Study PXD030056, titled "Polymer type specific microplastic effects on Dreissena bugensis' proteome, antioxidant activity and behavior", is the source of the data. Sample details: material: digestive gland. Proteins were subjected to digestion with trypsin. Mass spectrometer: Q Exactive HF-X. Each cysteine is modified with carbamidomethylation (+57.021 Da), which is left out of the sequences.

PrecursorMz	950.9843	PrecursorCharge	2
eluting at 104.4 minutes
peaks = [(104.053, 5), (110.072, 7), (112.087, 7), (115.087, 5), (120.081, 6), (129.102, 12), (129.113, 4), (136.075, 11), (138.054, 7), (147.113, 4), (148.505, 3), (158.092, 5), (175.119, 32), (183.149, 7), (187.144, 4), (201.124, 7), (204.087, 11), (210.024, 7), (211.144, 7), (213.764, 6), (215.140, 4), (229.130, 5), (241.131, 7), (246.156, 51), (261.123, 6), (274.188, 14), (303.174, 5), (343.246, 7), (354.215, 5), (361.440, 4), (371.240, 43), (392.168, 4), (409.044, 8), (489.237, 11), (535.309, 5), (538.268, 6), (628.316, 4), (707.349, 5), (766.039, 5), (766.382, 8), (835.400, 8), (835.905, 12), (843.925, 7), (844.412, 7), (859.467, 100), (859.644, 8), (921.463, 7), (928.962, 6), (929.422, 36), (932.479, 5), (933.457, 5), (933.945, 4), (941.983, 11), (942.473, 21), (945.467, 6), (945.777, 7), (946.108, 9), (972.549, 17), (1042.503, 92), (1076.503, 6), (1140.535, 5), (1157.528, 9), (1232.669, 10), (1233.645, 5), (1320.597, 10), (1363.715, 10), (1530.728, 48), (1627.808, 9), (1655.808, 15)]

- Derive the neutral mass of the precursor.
  The calculation (m/z − 1.00728) × 2 returns 1899.954 Da.

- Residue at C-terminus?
  R, that is, arginine.

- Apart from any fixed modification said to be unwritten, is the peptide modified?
  None to report.

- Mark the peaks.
  imm(M) at 104.053, imm(R-NH3) at 112.087, imm(R) at 129.113, imm(Y) at 136.075, y1-NH3 at 158.092, y1 at 175.119, int PL-CO at 183.149, a2 at 187.144, int PL at 211.144, b2 at 215.140, y2-NH3 at 229.130, y2 at 246.156, int PY at 261.123, a3 at 343.246, b3-NH3 at 354.215, b3 at 371.240, int PLYD at 489.237, b9++ at 535.309, y4 at 538.268, y13-NH3++ at 835.400, y13-NH3++ iso1 at 835.905, y13++ at 843.925, b7 at 859.467, y7 at 929.422, prec-H2O++ at 941.983, prec-NH3++ at 942.473, b8 at 972.549, y8 at 1042.503, y9 at 1157.528, b10 at 1232.669, y10 at 1320.597, b11 at 1363.715, y12 at 1530.728, b13 at 1655.808

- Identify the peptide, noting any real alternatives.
  ITRPLYDIPYMYEAR, 99%

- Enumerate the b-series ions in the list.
  b2, b3, b7, b8, b9, b10, b11 and b13.

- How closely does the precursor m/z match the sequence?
  Expected m/z 950.9849; deviation -0.7 ppm.

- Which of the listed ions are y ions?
  y1, y2, y4, y7, y8, y9, y10, y12 and y13.